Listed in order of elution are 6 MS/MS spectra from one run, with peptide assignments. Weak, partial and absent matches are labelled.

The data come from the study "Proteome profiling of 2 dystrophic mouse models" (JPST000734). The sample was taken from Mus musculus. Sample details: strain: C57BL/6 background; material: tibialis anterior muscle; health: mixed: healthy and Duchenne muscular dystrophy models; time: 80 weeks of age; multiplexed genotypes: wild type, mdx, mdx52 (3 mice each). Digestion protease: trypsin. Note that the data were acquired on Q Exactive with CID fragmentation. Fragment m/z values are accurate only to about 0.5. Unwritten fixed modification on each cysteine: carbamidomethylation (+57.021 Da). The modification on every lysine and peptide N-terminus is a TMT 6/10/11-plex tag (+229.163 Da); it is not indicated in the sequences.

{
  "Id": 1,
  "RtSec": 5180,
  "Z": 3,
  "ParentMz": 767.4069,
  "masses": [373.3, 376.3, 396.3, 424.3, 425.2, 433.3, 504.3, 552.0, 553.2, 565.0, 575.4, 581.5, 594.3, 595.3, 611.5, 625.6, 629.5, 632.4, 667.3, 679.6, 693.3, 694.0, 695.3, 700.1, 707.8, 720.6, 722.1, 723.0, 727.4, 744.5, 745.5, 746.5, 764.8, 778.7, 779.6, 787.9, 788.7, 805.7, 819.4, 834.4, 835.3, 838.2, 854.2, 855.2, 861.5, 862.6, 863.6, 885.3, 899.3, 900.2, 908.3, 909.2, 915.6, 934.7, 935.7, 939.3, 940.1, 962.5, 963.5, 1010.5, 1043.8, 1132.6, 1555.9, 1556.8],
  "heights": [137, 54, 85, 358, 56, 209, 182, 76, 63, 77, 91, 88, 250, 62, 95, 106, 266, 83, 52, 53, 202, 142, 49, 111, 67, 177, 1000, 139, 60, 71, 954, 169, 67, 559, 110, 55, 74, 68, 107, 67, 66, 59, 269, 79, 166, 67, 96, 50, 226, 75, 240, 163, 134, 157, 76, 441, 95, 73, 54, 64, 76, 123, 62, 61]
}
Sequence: GHP[+15.9949]GPP[+15.9949]GPP[+15.9949]GEQGLP[+15.9949]GAAGK
Conf.: 0.65
Ion assignments: 376.3 y1 +K | 433.3 y2 +G | 504.3 y3 +A | 575.4 y4 +A | 632.4 y5 +G | 745.5 y6 +P[+15.9949] | 373.3 y6++ | 915.6 y8 +GL | 1043.8 y9 +Q | 720.6 y13++ | 854.2 y16++ +PP[+15.9949]G | 939.3 y18++ +P[+15.9949]G | 424.3 b2 +GH | 594.3 b4 +P[+15.9949]G | 861.5 b7 +PP[+15.9949]G | 565.0 b10++ +PP[+15.9949]G | 629.5 b11++ +E | 693.3 b12++ +Q | 722.1 b13++ +G | 1555.9 b14 +L | 778.7 b14++ | 863.6 b16++ +P[+15.9949]G | 899.3 b17++ +A | 934.7 b18++ +A | 727.4 y6-H2O | 396.3 a2 | 425.2 b2 iso1 | 595.3 b4 iso1 | 746.5 y6 iso1 | 862.6 b7 iso1 | 1556.8 b14 iso1

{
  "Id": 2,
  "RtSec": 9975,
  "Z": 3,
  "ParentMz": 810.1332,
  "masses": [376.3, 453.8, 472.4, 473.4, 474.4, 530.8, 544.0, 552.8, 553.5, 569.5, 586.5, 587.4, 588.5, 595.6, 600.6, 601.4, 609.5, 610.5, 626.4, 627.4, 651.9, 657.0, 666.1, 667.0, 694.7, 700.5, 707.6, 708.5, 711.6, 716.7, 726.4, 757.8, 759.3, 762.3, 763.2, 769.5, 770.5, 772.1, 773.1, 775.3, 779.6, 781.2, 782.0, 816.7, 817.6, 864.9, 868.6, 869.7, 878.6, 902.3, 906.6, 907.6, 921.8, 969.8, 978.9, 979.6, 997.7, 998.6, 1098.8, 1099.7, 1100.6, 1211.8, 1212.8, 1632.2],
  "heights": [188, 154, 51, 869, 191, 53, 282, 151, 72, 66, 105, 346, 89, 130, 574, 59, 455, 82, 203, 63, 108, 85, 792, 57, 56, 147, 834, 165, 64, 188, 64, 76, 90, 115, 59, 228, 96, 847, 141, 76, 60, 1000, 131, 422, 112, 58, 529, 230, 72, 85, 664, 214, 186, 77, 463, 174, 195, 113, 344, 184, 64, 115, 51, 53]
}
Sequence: VAPEE[+14.0157]HPTLLTEAPLNPK
Conf.: 0.85
Mods: methylation on E5 | Monoisotopic mass: 2427.3779 Da | Intensity explained: 83% | Cleavages seen: 13 of 17
Ion assignments: 376.3 y1 +K | 473.4 y2 +P | 587.4 y3 +N | 700.5 y4 +L | 868.6 y6 +AP | 997.7 y7 +E | 1098.8 y8 +T | 1211.8 y9 +L | 762.3 y12++ +PTL | 902.3 y14++ +E[+14.0157]H | 626.4 b4 | 769.5 b5 +E[+14.0157] | 906.6 b6 +H | 453.8 b6++ | 552.8 b8++ +PT | 609.5 b9++ +L | 666.1 b10++ +L | 716.7 b11++ +T | 781.2 b12++ +E | 816.7 b13++ +A | 864.9 b14++ +P | 921.8 b15++ +L | 978.9 b16++ +N | 569.5 y3-H2O | 779.6 y5-H2O | 600.6 b9-H2O++ | 657.0 b10-H2O++ | 707.6 b11-H2O++ | 772.1 b12-H2O++ | 969.8 b16-H2O++ | 878.6 a6 | 474.4 y2 iso1 | 588.5 y3 iso1 | 627.4 b4 iso1 | 770.5 b5 iso1 | 869.7 y6 iso1 | 907.6 b6 iso1 | 998.6 y7 iso1 | 1099.7 y8 iso1 | 1212.8 y9 iso1

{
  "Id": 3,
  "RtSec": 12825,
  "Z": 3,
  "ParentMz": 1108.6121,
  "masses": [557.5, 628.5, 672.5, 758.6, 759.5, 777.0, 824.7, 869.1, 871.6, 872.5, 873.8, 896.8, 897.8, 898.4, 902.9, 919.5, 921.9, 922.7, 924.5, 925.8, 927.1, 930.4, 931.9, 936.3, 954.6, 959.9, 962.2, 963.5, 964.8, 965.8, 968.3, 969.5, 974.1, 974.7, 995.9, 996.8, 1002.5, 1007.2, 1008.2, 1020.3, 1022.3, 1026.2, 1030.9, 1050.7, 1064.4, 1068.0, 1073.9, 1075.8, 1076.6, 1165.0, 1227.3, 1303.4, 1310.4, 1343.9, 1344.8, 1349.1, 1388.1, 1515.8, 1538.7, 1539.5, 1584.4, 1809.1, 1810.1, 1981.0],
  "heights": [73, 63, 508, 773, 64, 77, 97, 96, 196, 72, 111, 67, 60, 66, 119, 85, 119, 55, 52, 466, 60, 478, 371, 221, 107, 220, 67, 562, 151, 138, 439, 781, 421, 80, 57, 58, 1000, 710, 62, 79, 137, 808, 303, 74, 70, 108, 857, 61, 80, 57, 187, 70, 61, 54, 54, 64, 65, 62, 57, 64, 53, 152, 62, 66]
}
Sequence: TLLAAGDKDGDGKIGVEEFSTLVAE[+14.0157]S
Conf.: 0.20
Lower-ranked matches: TLLAAGDKDGDGKIGVEE[+14.0157]FSTLVAES, 0.10; TLLAAGDKDGDGKIGVE[+14.0157]EFSTLVAES, 0.05
Ion assignments, assuming the first: 1809.1 y15 | 1981.0 y17 +GD | 1227.3 y19++ +KD | 1349.1 y22++ +AGD | 557.5 b3 +TLL | 628.5 b4 +A | 871.6 b7 +AGD | 1343.9 b9 +KD | 672.5 b9++ | 1515.8 b11 +GD | 758.6 b11++ | 1022.3 b14++ +GKI | 1050.7 b15++ +G | 1165.0 b17++ +VE | 777.0 b17+++ | 869.1 b19+++ +EF | 931.9 b21+++ +ST | 969.5 b22+++ +L | 1002.5 b23+++ +V | 1538.7 b24++ +A | 1026.2 b24+++ | 1073.9 b25+++ +E[+14.0157] | 1068.0 b25-H2O+++ or b25-NH3+++ | 872.5 b7 iso1 | 1344.8 b9 iso1 | 1810.1 y15 iso1

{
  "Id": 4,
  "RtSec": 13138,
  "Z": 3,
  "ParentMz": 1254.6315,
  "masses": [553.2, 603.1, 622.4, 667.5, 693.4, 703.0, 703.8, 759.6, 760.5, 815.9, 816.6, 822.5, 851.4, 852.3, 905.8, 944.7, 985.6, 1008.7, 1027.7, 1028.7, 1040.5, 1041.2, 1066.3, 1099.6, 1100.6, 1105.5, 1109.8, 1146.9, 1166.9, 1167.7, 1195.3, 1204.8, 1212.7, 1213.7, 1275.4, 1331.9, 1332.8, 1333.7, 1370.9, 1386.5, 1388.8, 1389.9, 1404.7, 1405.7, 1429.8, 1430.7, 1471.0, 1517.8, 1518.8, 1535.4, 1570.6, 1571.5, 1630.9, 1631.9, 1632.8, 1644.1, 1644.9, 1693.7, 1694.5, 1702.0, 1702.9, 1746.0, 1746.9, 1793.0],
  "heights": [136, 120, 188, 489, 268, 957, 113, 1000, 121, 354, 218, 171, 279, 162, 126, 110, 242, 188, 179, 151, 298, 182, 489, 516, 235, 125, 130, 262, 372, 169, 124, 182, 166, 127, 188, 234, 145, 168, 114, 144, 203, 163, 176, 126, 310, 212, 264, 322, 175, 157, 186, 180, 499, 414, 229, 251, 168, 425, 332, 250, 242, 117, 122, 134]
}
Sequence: MKEEEVEALLAGQEDSN[+0.9840]GCINYEAFVK
Conf.: 0.85
Mods: deamidation on N17 | Monoisotopic mass: 3760.8784 Da | Intensity explained: 64% | Cleavages seen: 17 of 26 | Species: Mus musculus
Ion assignments: 622.4 y3 +FVK | 693.4 y4 +A | 822.5 y5 +E | 985.6 y6 +Y | 1099.6 y7 +N | 1212.7 y8 +I | 1429.8 y10 +GC | 1105.5 b5 | 553.2 b5++ | 1204.8 b6 +V | 603.1 b6++ | 1333.7 b7 +E | 667.5 b7++ | 1404.7 b8 +A | 703.0 b8++ | 1517.8 b9 +L | 759.6 b9++ | 1630.9 b10 +L | 815.9 b10++ | 1702.0 b11 +A | 851.4 b11++ | 1008.7 b14++ +GQE | 1109.8 b16++ +DS | 1166.9 b17++ +N[+0.9840] | 1471.0 b22++ | 1535.4 b23++ +E | 1693.7 b26++ +AFV | 1066.3 b15++ or y17++ | 1100.6 y7 iso1 | 1213.7 y8 iso1 | 1405.7 b8 iso1 | 1430.7 y10 iso1 | 1518.8 b9 iso1 | 1702.9 b11 iso1

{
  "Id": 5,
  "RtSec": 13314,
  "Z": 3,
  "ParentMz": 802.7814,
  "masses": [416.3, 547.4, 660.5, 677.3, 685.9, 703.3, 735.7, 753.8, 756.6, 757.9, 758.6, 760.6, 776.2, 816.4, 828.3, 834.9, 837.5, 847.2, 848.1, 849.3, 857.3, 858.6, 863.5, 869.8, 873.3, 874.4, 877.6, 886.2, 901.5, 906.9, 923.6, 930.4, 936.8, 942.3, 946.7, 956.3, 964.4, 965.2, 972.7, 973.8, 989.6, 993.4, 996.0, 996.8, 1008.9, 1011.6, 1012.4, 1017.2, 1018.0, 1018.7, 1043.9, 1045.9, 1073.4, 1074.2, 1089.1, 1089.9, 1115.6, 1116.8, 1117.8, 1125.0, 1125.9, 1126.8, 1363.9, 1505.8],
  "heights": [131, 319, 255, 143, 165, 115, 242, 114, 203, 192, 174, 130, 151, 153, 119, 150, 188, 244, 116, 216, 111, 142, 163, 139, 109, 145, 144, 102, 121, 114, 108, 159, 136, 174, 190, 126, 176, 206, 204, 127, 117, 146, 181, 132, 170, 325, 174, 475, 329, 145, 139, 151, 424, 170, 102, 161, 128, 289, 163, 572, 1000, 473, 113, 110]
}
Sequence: SVMLQIAATE[+14.0157]LEKEESR
Conf.: 0.50
Lower-ranked matches: SVMLQIAATELE[+14.0157]KEESR, 0.15; SVMLQIAATELEKE[+14.0157]ESR, 0.15; SVMLQIAATELEKEE[+14.0157]SR, 0.05
Species: Mus musculus
Ion assignments, assuming the first: 877.6 y5 | 1363.9 y9 | 1505.8 y11 +AA | 753.8 y11++ | 874.4 y13++ +QI | 996.0 y15++ +ML | 1045.9 y16++ +V | 416.3 b2 +SV | 547.4 b3 +M | 660.5 b4 +L | 901.5 b6 +QI | 972.7 b7 +A | 1008.9 b14++ | 1073.4 b15++ +E | 1116.8 b16++ +S | 989.6 y6-NH3 | 756.6 b12-H2O++ | 760.6 a5 | 973.8 b7 iso1

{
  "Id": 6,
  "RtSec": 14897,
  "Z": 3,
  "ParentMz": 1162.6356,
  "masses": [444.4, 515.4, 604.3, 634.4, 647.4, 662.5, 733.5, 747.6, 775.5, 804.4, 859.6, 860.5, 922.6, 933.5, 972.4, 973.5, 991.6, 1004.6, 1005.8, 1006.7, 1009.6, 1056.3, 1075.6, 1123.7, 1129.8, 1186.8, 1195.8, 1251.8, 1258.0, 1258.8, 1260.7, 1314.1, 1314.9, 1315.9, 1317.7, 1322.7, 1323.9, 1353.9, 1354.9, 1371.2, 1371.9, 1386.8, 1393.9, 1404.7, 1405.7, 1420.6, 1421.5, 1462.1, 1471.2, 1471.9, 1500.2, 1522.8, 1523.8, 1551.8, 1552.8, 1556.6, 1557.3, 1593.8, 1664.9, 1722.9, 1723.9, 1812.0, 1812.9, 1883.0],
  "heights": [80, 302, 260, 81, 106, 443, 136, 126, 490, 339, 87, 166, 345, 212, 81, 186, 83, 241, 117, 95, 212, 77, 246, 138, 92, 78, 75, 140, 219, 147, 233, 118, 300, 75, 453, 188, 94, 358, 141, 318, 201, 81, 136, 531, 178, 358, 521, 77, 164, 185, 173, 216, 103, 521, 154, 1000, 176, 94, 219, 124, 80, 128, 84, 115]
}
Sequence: no confident match